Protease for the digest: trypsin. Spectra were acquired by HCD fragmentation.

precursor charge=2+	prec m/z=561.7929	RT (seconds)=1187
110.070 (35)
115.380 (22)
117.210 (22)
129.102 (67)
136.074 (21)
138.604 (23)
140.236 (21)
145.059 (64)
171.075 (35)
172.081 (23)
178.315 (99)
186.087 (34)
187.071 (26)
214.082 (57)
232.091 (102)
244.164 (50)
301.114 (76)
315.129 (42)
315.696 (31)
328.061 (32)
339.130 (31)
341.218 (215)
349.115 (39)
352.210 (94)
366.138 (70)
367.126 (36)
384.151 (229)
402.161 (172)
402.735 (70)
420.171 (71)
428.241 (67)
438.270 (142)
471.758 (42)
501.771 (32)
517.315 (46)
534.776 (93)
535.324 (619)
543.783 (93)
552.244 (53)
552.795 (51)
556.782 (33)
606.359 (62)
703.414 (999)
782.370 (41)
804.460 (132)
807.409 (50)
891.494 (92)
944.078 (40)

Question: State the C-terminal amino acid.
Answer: Residue: lysine (K).

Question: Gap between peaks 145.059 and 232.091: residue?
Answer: Measured gap 87.032 versus residue mass 87.032: a match to serine (S).

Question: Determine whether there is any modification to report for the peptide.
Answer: No, nothing to report.

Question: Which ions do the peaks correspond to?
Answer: 129.102 [y1-18], 145.059 [b2], 214.082 [b3-18], 232.091 [b3], 244.164 [y2], 301.114 [b4-18], 341.218 [y3], 352.210 [y7^2], 402.161 [b5-18], 402.735 [y8^2], 420.171 [b5], 438.270 [y4], 535.324 [y5], 552.795 [p-18^2], 606.359 [y6], 703.414 [y7], 782.370 [b9], 804.460 [y8], 891.494 [y9]

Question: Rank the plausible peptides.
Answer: SGSSTPAPPPPK [0.99]

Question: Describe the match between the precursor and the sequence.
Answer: Referenced to the computed m/z of 561.7931, the error is -0.4 ppm.

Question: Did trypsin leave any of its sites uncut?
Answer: Zero missed sites.

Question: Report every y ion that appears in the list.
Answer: y2, y3, y4, y5, y6, y7, y8 and y9.